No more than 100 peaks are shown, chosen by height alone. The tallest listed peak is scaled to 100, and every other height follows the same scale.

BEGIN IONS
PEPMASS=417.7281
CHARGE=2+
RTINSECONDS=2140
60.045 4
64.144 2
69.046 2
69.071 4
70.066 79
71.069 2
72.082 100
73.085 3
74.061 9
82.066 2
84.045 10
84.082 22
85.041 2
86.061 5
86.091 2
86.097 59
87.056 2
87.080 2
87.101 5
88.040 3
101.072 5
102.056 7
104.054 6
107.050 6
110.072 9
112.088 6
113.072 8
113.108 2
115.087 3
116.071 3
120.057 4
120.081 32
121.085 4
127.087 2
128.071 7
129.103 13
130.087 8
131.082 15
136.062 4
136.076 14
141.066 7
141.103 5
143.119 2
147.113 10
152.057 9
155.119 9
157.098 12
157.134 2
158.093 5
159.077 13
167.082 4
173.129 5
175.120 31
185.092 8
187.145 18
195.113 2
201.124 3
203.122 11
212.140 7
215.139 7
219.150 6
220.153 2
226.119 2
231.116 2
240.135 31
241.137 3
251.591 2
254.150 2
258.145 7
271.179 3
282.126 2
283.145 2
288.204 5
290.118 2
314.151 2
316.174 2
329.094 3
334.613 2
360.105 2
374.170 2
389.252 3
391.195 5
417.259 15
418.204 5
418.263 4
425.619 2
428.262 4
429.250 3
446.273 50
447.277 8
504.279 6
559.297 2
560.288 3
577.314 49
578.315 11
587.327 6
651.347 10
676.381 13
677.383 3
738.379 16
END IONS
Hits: {"GTVMGTLR": "firm"}
Molecular formula: C34H63N11O11S
Theoretical neutral mass: 833.4429 Da
Cleavages seen: 6 of 7
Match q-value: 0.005
Observed mass: 833.442 Da
Peak identities:
imm. V 72.082
imm. V 13C 73.085
imm. T 74.061
imm. L/I 86.097
imm. L/I 13C 87.101
imm. M 104.054
imm. R-NH3 112.088
a2 131.082
b2-H2O 141.066
y1-NH3 158.093
b2 159.077
int TV-CO 173.129
y1 175.120
int TL-CO 187.145
int TV 201.124
int VM-CO 203.122
int TL 215.139
int VM 231.116
b3-H2O 240.135
b3-H2O 13C 241.137
b3 258.145
y2-NH3 271.179
y2 288.204
int MGT 290.118
y3 389.252
y4-H2O 428.262
y4-NH3 429.250
y4 446.273
y4 13C 447.277
y5-NH3 560.288
y5 577.314
y5 13C 578.315
y6 676.381
y6 13C 677.383

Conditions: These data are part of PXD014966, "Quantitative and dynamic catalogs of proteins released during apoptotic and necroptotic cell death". Biological source: Homo sapiens. The study maps proteins released by human myeloid cells undergoing TNF-induced apoptosis or necroptosis using label-free proteomics in time-course experiments. These runs are total proteomes of cells treated with vehicle, a caspase inhibitor, or TNF plus a SMAC mimetic for 1 to 7 hours. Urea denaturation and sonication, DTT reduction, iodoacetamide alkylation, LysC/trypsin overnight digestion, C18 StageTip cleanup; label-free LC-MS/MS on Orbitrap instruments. Sample conditions: time: 3 h; method: label-free. The digest was prepared with trypsin. The data were collected using HCD fragmentation.